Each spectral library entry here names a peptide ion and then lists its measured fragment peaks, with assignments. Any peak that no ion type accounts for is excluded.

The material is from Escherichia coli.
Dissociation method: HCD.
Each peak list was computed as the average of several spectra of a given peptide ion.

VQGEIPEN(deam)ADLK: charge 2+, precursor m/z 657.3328
101.0714 7 imm Q
102.0554 7 imm E
129.1025 35 y1-H2O
130.0865 9 y1-NH3
147.1129 18 y1
186.0875 6 internal QG
200.1394 10 a2
211.1077 25 b2-NH3
227.1026 5 internal PE
228.1343 57 b2
260.1968 16 y2
285.1571 11 b3
315.1299 13 internal QGE
375.2241 7 y3
386.2041 6 a4
394.1957 5 y7²⁺
413.1680 4 internal PEN(deam)A
414.1981 18 b4
428.2128 6 internal QGEI
446.2609 21 y4
528.1938 22 internal PEN(deam)AD
561.2882 22 y5
598.7931 8 y11-H2O²⁺
690.3303 4 y6
769.3723 9 y7-H2O
787.3832 100 y7
900.4674 17 y8
1029.5044 3 y9
1086.5314 48 y10
1197.5590 5 y11-NH3
Probability correct: 99%